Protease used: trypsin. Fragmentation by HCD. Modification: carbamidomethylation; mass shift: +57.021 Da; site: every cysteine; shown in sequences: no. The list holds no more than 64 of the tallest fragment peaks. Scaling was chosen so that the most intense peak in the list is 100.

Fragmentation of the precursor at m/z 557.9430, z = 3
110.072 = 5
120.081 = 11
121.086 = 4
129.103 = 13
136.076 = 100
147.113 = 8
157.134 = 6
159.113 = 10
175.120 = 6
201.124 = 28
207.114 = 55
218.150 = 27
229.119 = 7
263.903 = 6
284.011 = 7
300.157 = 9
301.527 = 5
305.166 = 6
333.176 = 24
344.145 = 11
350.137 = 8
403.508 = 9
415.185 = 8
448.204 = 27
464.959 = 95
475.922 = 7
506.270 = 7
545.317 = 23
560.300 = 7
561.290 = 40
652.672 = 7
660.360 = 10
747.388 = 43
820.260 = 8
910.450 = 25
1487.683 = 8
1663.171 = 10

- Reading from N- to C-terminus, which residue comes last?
  Lysine, symbol K.

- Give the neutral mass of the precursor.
  1670.807 Da [(m/z − 1.00728) × 3].

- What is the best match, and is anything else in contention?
  SFDIDAIYSVIDDAK
Confidence in the match: very high
Alternative assignments: none close

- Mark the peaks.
  m/z 120.081: imm F
m/z 129.103: y1-18
m/z 136.076: imm Y
m/z 147.113: y1
m/z 201.124: y2-17
m/z 207.114: a2
m/z 218.150: y2
m/z 229.119: int(DI)
m/z 300.157: int(IDA)
m/z 333.176: y3
m/z 344.145: int(DID)
m/z 350.137: b3
m/z 415.185: int(DIDA)
m/z 448.204: y4
m/z 561.290: y5
m/z 660.360: y6
m/z 747.388: y7
m/z 910.450: y8